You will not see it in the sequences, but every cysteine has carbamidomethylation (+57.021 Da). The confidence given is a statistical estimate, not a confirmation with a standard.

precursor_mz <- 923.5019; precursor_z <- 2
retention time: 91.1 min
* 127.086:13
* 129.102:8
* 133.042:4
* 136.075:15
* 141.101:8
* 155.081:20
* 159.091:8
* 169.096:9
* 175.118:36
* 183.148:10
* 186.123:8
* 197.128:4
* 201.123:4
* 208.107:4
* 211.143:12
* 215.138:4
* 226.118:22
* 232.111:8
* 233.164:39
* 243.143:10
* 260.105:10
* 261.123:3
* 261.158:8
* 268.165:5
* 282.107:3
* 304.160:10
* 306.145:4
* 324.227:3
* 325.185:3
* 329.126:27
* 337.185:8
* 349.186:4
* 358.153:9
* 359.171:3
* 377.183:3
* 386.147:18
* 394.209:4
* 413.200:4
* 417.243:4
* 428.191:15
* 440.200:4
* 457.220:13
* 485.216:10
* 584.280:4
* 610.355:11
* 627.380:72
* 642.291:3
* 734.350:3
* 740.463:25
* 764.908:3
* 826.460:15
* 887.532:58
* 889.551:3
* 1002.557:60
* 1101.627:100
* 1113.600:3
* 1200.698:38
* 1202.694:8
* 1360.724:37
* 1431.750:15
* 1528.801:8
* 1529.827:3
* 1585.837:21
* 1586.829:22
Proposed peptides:
1. FIGPACVVDFLPLLER (prob. 99%)
Molecular formula: C87H136N20O22S | Calculated mass: 1844.9859 Da | Intensity explained: 81% | Bonds covered: 13 of 15 | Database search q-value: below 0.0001 | Order not shown by the fragments: F1-I2, P12-L13
Annotation:
* 127.086:13 int. GP-CO
* 129.102:8 ?
* 133.042:4 immonium C(cam)
* 136.075:15 ?
* 141.101:8 int. PA-CO
* 155.081:20 int. GP
* 159.091:8 ?
* 169.096:9 int. PA
* 175.118:36 y1
* 183.148:10 int. LP-CO
* 186.123:8 ?
* 197.128:4 ?
* 201.123:4 ?
* 208.107:4 ?
* 211.143:12 int. LP
* 215.138:4 ?
* 226.118:22 int. GPA
* 232.111:8 int. CV-CO
* 233.164:39 a2
* 243.143:10 ?
* 260.105:10 int. CV
* 261.123:3 ?
* 261.158:8 b2
* 268.165:5 int. IGP
* 282.107:3 ?
* 304.160:10 y2
* 306.145:4 ?
* 324.227:3 int. LPL
* 325.185:3 ?
* 329.126:27 int. PAC
* 337.185:8 ?
* 349.186:4 ?
* 358.153:9 ?
* 359.171:3 int. CVV
* 377.183:3 ?
* 386.147:18 int. GPAC
* 394.209:4 ?
* 413.200:4 ?
* 417.243:4 y3
* 428.191:15 int. PACV
* 440.200:4 ?
* 457.220:13 ?
* 485.216:10 ?
* 584.280:4 ?
* 610.355:11 y5-NH3
* 627.380:72 y5
* 642.291:3 int. PACVVD
* 734.350:3 ?
* 740.463:25 y6
* 764.908:3 y13 2+
* 826.460:15 ?
* 887.532:58 y7
* 889.551:3 ?
* 1002.557:60 y8
* 1101.627:100 y9
* 1113.600:3 ?
* 1200.698:38 y10
* 1202.694:8 ?
* 1360.724:37 y11
* 1431.750:15 y12
* 1528.801:8 y13
* 1529.827:3 ?
* 1585.837:21 y14
* 1586.829:22 y14 isotope

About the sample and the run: Biological source: Phaeodactylum tricornutum. Experimental condition: material: cells. Digested with trypsin. Run on Q Exactive Plus.